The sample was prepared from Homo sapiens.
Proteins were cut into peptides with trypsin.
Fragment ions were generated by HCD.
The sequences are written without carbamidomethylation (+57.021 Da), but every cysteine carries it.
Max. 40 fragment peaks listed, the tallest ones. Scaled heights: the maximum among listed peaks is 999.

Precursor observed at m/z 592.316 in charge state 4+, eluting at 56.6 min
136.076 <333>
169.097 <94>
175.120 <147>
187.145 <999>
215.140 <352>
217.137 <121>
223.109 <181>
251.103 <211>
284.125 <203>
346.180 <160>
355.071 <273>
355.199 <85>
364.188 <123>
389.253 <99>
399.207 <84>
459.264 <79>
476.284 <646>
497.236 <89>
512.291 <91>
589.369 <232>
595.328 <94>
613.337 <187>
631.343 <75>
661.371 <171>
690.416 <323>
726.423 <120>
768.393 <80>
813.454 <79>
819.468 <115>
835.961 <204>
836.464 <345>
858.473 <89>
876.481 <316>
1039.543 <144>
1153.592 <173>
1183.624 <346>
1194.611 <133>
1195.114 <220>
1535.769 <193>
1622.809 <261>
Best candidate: TIMIATISPADVNYGETLSTLR [firm]
Formula: C103H172N26O35S; Matched intensity: 73%; Protein: Kinesin-like protein KIF16B (KIF16B, Q96L93); Protein's organism: Homo sapiens; Measured neutral mass: 2365.235 Da; Residues whose order the peaks leave open: T1-I2, A5-T6, P9-V12, T20-L21
Peak annotations: 136.076 -> imm Y | 169.097 -> int. PA | 175.120 -> y(1) | 187.145 -> a(2) | 215.140 -> b(2) | 284.125 -> int. PAD | 346.180 -> b(3) | 389.253 -> y(3) | 459.264 -> b(4) | 476.284 -> y(4) | 497.236 -> int. PADVN | 512.291 -> b(5)-H2O | 589.369 -> y(5) | 613.337 -> b(6)-H2O | 631.343 -> b(6) | 690.416 -> y(6) | 726.423 -> b(7)-H2O | 768.393 -> y(14)++ | 813.454 -> b(8)-H2O | 819.468 -> y(7) | 858.473 -> y(8)-H2O | 876.481 -> y(8) | 1039.543 -> y(9) | 1153.592 -> y(10) | 1183.624 -> precursor++ | 1535.769 -> y(14) | 1622.809 -> y(15)